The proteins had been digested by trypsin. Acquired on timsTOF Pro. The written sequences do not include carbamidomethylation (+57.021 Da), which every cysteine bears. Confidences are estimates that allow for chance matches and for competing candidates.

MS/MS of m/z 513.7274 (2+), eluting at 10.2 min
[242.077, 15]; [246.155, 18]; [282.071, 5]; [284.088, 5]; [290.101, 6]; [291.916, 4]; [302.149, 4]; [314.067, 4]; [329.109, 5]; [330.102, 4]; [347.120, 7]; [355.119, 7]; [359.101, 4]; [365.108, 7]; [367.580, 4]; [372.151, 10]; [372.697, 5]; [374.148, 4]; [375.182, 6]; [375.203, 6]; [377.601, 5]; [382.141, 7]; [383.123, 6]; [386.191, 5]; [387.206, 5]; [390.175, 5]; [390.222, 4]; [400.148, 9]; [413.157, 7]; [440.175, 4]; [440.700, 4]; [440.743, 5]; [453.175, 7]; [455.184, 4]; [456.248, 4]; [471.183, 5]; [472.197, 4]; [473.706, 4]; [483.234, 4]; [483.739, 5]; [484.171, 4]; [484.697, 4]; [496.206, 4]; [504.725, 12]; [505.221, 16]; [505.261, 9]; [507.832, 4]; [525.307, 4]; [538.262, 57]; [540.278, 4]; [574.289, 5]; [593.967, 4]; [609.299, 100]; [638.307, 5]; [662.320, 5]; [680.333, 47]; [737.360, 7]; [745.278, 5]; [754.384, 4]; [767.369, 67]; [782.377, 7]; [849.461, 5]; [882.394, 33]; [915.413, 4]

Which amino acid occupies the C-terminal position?
Arginine, R.

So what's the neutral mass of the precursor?
Subtract 1.00728 from the m/z and multiply the result by 2: 1025.440 Da.

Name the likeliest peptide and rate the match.
1) GSDSAAYEAR - 0.99

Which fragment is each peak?
246.155: y_2, 375.203: y_3, 538.262: y_4, 609.299: y_5, 680.333: y_6, 767.369: y_7, 882.394: y_8, 347.120: b_4, 662.320: y_6-H2O, 375.182: y_7-H2O++, 242.077: b_3-H2O, 329.109: b_4-H2O, 400.148: b_5-H2O, 471.183: b_6-H2O, 504.725: prec-H2O++, 290.101: internal-SDS

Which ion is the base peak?
The ion at m/z 609.299 is y_5, corresponding to the last 5 residues (AYEAR), charge 1+.

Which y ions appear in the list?
y2, y3, y4, y5, y6, y7 and y8.

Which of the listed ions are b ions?
b4.